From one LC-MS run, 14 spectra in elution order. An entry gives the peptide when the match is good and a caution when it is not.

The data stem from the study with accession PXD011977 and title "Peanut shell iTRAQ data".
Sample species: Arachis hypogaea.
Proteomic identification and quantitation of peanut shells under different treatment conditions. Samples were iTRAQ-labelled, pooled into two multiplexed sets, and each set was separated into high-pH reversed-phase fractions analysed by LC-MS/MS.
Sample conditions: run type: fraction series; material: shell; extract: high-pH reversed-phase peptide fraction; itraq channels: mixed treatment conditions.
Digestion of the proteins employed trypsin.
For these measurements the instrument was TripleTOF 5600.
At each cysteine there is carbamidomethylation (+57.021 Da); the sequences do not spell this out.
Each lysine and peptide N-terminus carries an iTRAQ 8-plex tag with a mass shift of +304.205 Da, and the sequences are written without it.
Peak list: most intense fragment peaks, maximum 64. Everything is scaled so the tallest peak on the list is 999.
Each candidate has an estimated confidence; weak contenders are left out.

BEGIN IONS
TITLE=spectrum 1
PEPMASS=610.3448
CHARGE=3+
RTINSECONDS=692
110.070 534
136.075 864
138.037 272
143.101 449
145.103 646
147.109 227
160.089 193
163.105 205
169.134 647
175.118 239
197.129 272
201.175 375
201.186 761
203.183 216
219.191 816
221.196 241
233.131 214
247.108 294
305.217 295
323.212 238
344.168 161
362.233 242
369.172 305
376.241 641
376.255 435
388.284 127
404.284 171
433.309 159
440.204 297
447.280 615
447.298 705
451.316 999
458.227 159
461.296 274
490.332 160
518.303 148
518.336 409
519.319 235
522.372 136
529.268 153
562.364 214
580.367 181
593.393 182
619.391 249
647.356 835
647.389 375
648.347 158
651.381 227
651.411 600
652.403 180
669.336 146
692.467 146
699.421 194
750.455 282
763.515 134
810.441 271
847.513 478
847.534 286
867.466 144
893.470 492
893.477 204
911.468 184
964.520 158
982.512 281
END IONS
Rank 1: AAAEYTAPVAEK
Confidence: very high, 98%
Matched intensity: 32%; Observed mass: 1828.013 Da
Assignments: imm(Y) at 136.08, b1 at 376.26, b2 at 447.28, y1 at 451.32, a3 at 490.33, y2 at 580.37, b4 at 647.36, y3 at 651.41, y4 at 750.46, b5 at 810.44, y5 at 847.51, b6-H2O at 893.47, b6 at 911.47, b7-H2O at 964.52, b7 at 982.51

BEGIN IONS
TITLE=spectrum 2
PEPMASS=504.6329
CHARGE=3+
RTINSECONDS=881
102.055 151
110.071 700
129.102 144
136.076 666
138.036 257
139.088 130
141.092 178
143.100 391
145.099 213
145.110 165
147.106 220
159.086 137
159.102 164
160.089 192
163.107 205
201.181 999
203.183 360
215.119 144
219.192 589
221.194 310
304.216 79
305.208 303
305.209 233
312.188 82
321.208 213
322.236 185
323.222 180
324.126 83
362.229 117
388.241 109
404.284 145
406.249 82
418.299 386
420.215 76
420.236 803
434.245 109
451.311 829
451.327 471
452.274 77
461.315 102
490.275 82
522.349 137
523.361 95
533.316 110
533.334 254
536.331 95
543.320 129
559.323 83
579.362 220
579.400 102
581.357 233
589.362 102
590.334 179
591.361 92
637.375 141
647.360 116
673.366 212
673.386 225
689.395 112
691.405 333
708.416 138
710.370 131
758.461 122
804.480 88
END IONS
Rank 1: DLGTLEGAK
Confidence: high, 85%
Matched intensity: 24%; Observed mass: 1510.877 Da
Assignments: imm(E) at 102.06, intact tag at 305.21, b1 at 420.24, y1 at 451.31, y2 at 522.35, b2 at 533.32, y3 at 579.36, b3 at 590.33, b4-H2O at 673.39, b4 at 691.41, y4 at 708.42, b5 at 804.48

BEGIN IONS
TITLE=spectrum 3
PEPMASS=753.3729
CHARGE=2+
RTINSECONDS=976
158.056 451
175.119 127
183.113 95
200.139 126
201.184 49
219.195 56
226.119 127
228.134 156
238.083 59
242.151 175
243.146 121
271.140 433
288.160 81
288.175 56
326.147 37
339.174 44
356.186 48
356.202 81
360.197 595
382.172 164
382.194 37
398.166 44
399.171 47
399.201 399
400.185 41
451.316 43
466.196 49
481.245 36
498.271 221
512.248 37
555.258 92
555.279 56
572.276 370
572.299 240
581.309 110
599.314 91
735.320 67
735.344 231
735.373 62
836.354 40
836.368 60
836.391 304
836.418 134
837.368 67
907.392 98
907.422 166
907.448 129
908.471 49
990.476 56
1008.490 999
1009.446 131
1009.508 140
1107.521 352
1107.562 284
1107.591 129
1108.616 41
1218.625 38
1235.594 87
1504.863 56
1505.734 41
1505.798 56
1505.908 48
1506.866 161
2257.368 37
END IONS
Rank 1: EACNGARHMR
Confidence: very low, 30%
Observed mass: 1504.731 Da
Assignments: y1 at 175.12, y4-H2O at 581.31, y4 at 599.31, b5 at 836.39, b6 at 907.42, p at 1505.73

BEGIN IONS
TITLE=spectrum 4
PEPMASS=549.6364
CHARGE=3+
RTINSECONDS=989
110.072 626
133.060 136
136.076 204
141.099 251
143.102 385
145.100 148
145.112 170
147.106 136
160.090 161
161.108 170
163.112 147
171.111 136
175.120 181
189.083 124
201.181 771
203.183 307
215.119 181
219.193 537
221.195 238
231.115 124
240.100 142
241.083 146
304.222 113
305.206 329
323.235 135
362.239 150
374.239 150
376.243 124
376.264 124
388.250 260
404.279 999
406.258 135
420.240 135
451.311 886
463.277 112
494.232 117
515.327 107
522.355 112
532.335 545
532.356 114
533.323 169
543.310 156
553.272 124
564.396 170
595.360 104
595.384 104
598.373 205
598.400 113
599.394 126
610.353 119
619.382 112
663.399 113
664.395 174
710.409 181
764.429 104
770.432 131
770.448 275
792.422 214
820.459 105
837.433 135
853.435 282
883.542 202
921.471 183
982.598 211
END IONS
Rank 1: VQMEEQFK
Confidence: moderate, 70%
Observed mass: 1645.887 Da
Assignments: b1 at 404.28, y1 at 451.31, b2 at 532.34, y2 at 598.37, a4 at 764.43, b4 at 792.42, b5 at 921.47

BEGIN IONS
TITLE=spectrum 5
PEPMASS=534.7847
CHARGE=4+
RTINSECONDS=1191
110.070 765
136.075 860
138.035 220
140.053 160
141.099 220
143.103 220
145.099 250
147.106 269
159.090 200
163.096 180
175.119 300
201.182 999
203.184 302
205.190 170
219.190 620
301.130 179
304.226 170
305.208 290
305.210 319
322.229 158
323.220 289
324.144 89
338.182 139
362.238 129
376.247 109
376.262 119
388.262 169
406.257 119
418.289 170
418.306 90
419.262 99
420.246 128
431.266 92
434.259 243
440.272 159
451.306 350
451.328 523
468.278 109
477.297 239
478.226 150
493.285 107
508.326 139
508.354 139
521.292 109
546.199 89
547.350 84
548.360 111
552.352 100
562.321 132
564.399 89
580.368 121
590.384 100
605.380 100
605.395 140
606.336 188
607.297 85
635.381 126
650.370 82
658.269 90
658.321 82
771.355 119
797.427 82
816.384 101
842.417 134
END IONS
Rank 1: unassigned
Observed mass: 2135.110 Da

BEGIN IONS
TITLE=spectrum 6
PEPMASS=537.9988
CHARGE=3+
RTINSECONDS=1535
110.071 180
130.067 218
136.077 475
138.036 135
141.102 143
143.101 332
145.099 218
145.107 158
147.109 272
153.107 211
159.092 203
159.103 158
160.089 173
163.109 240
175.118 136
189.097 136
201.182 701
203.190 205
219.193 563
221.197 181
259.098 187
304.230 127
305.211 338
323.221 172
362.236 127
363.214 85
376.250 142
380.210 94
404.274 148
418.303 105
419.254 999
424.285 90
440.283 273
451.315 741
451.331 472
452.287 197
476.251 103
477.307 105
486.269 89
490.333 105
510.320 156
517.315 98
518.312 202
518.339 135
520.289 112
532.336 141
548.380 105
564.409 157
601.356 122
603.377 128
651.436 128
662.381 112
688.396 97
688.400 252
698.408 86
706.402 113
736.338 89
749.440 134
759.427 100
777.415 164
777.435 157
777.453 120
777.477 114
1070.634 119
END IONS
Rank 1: not identified
Observed mass: 1610.975 Da

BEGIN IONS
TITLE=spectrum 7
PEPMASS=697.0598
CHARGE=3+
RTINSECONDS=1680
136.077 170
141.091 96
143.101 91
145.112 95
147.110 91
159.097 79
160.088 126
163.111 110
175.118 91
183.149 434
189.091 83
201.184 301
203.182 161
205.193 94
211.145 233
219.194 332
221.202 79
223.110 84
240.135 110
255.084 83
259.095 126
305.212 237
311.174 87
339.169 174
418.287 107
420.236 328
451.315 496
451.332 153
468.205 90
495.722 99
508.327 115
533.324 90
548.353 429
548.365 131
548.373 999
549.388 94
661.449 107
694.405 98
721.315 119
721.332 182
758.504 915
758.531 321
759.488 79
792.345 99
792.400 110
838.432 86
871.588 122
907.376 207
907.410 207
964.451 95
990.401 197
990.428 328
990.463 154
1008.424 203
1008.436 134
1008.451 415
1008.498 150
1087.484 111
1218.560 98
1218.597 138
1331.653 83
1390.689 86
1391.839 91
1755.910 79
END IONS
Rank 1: unknown
Observed mass: 2088.158 Da

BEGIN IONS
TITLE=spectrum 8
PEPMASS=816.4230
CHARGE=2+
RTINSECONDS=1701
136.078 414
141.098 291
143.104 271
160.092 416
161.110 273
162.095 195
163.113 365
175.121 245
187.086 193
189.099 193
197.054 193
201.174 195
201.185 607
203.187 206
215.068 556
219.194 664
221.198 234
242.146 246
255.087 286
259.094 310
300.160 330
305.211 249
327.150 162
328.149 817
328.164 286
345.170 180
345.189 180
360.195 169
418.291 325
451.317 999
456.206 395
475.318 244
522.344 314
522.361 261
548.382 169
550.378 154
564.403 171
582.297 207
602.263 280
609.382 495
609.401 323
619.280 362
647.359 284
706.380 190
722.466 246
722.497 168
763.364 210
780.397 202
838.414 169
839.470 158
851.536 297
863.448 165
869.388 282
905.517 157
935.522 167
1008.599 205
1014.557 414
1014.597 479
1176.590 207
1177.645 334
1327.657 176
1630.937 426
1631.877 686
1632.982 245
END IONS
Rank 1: unassigned
Observed mass: 1630.831 Da

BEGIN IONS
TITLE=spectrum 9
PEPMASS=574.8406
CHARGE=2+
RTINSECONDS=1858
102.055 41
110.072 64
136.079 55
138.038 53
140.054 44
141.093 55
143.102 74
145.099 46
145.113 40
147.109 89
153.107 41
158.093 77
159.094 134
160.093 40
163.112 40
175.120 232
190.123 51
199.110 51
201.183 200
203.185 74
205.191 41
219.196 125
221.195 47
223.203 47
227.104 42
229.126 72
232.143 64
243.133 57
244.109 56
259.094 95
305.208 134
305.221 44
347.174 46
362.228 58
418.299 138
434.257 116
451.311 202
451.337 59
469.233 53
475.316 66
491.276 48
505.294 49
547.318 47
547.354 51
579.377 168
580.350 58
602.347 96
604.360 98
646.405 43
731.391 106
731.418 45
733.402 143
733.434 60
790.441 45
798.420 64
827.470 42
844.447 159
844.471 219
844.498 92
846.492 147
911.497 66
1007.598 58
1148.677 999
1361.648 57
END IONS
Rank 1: IEGWLAR
Confidence: moderate, 65%
Observed mass: 1147.667 Da
Assignments: imm(E) at 102.06, y1-NH3 at 158.09, imm(W) at 159.09, y1 at 175.12, y2-NH3 at 229.13, b1 at 418.30, y5 at 602.35, b3 at 604.36, y6 at 731.39, b4 at 790.44, p at 1148.68

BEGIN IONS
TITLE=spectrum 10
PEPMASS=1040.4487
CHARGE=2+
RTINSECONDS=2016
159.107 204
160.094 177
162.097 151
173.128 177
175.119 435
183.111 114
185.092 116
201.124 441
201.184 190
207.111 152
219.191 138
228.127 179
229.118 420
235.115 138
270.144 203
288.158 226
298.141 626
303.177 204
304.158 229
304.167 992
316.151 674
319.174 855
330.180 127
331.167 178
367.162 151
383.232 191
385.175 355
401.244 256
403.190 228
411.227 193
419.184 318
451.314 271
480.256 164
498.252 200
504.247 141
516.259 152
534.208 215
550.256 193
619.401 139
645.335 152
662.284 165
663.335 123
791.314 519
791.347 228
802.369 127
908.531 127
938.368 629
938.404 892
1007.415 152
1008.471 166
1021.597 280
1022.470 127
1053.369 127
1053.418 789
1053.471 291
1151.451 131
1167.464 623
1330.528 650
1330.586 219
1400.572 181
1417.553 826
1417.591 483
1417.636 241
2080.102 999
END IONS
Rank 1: unidentified
Observed mass: 2078.883 Da

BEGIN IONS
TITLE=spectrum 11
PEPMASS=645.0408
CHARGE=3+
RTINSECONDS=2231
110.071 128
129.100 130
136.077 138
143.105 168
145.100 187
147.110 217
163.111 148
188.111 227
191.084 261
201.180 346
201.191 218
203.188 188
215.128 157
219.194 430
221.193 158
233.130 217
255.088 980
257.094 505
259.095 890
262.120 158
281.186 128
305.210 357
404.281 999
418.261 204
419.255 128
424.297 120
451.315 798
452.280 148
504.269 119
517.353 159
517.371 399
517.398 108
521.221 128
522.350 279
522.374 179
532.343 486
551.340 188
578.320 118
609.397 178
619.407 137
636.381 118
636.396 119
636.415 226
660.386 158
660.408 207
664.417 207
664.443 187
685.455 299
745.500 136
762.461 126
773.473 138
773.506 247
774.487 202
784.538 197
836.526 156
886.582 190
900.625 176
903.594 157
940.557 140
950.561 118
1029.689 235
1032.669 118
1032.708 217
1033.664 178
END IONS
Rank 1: unknown
Observed mass: 1932.101 Da

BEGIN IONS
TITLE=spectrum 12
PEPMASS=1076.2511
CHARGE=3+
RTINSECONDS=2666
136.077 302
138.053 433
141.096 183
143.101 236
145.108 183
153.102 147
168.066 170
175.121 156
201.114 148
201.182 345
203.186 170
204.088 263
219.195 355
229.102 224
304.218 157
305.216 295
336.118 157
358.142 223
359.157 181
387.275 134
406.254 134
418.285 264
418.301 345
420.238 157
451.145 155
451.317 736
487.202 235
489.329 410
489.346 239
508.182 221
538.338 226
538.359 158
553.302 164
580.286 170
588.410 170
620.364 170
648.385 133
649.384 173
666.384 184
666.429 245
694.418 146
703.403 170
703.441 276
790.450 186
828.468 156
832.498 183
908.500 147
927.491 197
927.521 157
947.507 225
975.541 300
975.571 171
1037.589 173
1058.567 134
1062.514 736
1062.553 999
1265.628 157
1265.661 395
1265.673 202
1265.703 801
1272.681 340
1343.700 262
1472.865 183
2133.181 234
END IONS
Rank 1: TVSTYAMNLQQLDNGVVIPPSGWK
Confidence: low, 50%
Observed mass: 3225.731 Da
Assignments: imm(Y) at 136.08, intact tag at 305.22, b1 at 406.25, y1 at 451.32, y2-NH3 at 620.36, y3 at 694.42, b6 at 927.52, y6 at 975.57, b7 at 1058.57

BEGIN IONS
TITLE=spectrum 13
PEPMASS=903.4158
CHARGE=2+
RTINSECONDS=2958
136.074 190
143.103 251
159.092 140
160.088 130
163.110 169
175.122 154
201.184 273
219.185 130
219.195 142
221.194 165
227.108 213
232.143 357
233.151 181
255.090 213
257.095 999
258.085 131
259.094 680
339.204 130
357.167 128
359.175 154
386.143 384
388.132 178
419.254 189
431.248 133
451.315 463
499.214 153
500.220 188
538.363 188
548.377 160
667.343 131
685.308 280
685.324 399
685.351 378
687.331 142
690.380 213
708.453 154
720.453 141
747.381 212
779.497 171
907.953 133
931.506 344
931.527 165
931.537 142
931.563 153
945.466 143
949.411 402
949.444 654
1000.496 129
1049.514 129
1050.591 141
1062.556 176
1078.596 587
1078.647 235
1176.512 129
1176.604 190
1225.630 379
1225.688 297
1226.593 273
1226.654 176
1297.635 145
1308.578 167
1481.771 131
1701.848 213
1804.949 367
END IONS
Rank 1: unidentified
Observed mass: 1804.817 Da

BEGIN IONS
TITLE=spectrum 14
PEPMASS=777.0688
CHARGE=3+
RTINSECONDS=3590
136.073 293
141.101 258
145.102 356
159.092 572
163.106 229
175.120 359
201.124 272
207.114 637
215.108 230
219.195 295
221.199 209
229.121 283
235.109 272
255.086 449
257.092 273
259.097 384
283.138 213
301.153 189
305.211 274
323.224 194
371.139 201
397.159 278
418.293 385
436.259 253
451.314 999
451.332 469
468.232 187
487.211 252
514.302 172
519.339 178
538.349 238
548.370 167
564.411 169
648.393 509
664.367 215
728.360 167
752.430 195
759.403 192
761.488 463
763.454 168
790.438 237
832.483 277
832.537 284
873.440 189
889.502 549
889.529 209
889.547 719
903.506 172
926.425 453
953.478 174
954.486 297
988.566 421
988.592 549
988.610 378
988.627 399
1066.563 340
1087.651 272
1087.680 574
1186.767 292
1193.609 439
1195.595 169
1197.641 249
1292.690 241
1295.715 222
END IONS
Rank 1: not identified
Observed mass: 2328.185 Da